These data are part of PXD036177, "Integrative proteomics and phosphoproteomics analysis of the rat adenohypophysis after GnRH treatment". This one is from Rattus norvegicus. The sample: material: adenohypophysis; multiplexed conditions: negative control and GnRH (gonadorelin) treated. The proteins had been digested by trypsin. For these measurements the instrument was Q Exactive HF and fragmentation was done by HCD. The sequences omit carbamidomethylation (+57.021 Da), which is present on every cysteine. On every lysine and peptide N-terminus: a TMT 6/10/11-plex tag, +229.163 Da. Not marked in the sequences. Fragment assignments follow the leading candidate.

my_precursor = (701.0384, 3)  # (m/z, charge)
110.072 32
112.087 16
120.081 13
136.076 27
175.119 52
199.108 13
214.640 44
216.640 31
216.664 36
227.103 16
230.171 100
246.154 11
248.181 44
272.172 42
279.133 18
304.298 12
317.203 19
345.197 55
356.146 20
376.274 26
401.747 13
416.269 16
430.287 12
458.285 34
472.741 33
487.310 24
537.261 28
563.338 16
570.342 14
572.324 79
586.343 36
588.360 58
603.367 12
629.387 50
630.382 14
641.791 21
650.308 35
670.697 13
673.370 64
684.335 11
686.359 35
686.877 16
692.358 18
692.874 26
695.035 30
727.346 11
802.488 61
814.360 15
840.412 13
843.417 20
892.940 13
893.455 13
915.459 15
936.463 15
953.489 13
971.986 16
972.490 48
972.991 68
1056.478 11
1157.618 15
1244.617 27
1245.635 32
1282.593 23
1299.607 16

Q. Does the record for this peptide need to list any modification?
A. No modifications to list.

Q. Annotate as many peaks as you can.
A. 112.09 is R-17 immonium; 175.12 is y1; 214.64 is y3^2; 230.17 is tag ion; 272.17 is y2; 317.20 is b1; 356.15 is int PEE; 416.27 is b2; 472.74 is y7^2; 487.31 is b3; 537.26 is y8^2; 570.34 is b4-18; 588.36 is b4; 641.79 is y10-17^2; 650.31 is y10^2; 695.04 is p-18^3; 802.49 is b6; 814.36 is y6-17; 843.42 is y14^2; 892.94 is y15^2; 915.46 is b14^2; 1056.48 is y8-17; 1157.62 is b9; 1282.59 is y10-17; 1299.61 is y10

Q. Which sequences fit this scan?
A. SVATITPEELNCERPR [0.99]

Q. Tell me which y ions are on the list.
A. y1, y2, y3, y7, y8, y10, y14 and y15.